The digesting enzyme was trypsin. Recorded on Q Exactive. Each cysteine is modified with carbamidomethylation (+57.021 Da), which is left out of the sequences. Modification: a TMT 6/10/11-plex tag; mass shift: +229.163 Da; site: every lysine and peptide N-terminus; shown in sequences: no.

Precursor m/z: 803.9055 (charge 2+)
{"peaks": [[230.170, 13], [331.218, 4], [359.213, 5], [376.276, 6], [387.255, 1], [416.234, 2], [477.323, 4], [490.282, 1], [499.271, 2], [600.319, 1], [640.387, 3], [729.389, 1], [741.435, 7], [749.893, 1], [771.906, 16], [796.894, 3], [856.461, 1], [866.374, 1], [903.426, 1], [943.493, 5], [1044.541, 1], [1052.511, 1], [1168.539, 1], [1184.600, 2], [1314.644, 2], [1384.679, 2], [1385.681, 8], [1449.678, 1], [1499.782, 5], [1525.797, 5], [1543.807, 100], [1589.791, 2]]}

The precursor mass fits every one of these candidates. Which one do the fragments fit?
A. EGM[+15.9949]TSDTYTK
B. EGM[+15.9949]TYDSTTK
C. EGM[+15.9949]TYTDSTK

EGM[+15.9949]TSDTYTK, labeled A. Matched ions (b and y): 10 for A, 6 for B and 6 for C.

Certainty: almost certain
Assignments:
  771.906 precursor-CH4SO 2+
  230.170 intact tag
  741.435 y(4)
  376.276 y(1)
  359.213 b(1)
  943.493 y(6)
  331.218 a(1)
  477.323 y(2)
  640.387 y(3)
  416.234 b(2)
  1184.600 y(9)-CH4SO
  499.271 b(3)-CH4SO
  1044.541 y(7)
  903.426 b(7)-CH4SO
  600.319 b(4)-CH4SO
  856.461 y(5)
  866.374 b(6)